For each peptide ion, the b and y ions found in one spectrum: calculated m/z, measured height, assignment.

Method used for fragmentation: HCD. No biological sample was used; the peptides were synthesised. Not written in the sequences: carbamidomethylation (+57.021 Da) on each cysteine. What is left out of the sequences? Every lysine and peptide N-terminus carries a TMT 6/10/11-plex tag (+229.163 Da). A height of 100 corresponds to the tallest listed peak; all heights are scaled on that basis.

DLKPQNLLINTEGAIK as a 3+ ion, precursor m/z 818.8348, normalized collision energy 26
-----
  345.197 10 (b1)
  376.276 29 (y1)
  408.273 14 (b3^2+)
  489.360 19 (y2)
  520.829 5 (b5^2+)
  560.397 10 (y3)
  577.850 10 (b6^2+)
  617.418 43 (y4)
  634.392 48 (b7^2+)
  690.934 95 (b8^2+)
  746.461 24 (y5)
  747.476 100 (b9^2+)
  804.498 48 (b10^2+)
  815.539 5 (b3)
  847.509 19 (y6)
  855.022 29 (b11^2+)
  919.543 38 (b12^2+)
  948.054 10 (b13^2+)
  961.552 38 (y7)
  983.572 14 (b14^2+)
  1040.114 10 (b15^2+)
  1074.636 19 (y8)
  1187.720 5 (y9)
-----

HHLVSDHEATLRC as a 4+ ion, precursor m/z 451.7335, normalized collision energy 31
-----
  179.048 19 (y1)
  306.838 6 (b6^3+)
  335.150 29 (y2)
  352.524 15 (b7^3+)
  367.229 15 (b1)
  395.539 30 (b8^3+)
  419.218 16 (b9^3+)
  434.215 4 (y11^3+)
  443.714 11 (y7^2+)
  448.234 50 (y3)
  459.753 47 (b6^2+)
  504.288 9 (b2)
  528.283 48 (b7^2+)
  549.281 93 (y4)
  592.804 9 (b8^2+)
  620.318 100 (y5)
  749.361 27 (y6)
  886.420 6 (y7)
-----

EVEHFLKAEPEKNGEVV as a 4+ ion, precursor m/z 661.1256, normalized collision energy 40
-----
  118.086 10 (y1)
  217.155 11 (y2)
  359.213 20 (b1)
  362.695 100 (b4^2+)
  436.229 23 (b5^2+)
  447.936 42 (b7^3+)
  458.281 23 (b2)
  471.615 18 (b8^3+)
  492.771 7 (b6^2+)
  514.629 20 (b9^3+)
  546.980 1 (b10^3+)
  587.324 97 (b3)
  671.400 17 (b7^2+)
  706.919 9 (b8^2+)
  709.080 4 (b12^3+)
  724.383 30 (b4)
  747.094 3 (b13^3+)
  766.102 6 (b14^3+)
  771.440 18 (b9^2+)
  809.116 11 (b15^3+)
  829.480 4 (y11^2+)
  871.451 7 (b5)
  874.520 3 (y6)
  884.488 17 (b11^2+)
  886.022 3 (y12^2+)
  959.556 2 (y13^2+)
  984.535 4 (b6)
  1100.615 8 (y8)
-----

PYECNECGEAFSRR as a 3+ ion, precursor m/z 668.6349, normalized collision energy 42
-----
  166.114 2 (y2^2+)
  175.119 88 (y1)
  209.630 3 (y3^2+)
  283.164 5 (y4^2+)
  318.682 23 (y5^2+)
  327.223 3 (b1)
  331.220 3 (y2)
  411.714 5 (y7^2+)
  418.252 4 (y3)
  490.286 58 (b2)
  491.730 17 (y8^2+)
  556.251 3 (y9^2+)
  565.320 4 (y4)
  613.273 3 (y10^2+)
  619.329 100 (b3)
  636.358 14 (y5)
  693.288 8 (y11^2+)
  757.809 3 (y12^2+)
  779.360 25 (b4)
  822.422 5 (y7)
  839.341 4 (y13^2+)
  893.402 22 (b5)
  915.393 6 (b13^2+)
  982.452 2 (y8)
  1022.445 10 (b6)
  1239.497 1 (b8)
  1368.540 3 (b9)
-----

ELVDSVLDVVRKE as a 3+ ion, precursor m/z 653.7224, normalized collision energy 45
-----
  148.060 6 (y1)
  331.213 38 (y3^2+)
  359.213 100 (b1)
  430.282 93 (y5^2+)
  472.297 61 (b2)
  505.318 38 (y2)
  571.365 35 (b3)
  637.388 24 (y9^2+)
  686.392 92 (b4)
  744.435 11 (y11^2+)
  773.424 63 (b5)
  859.556 14 (y5)
  872.493 21 (b6)
  1100.604 23 (b8)
  1388.795 7 (y10)
-----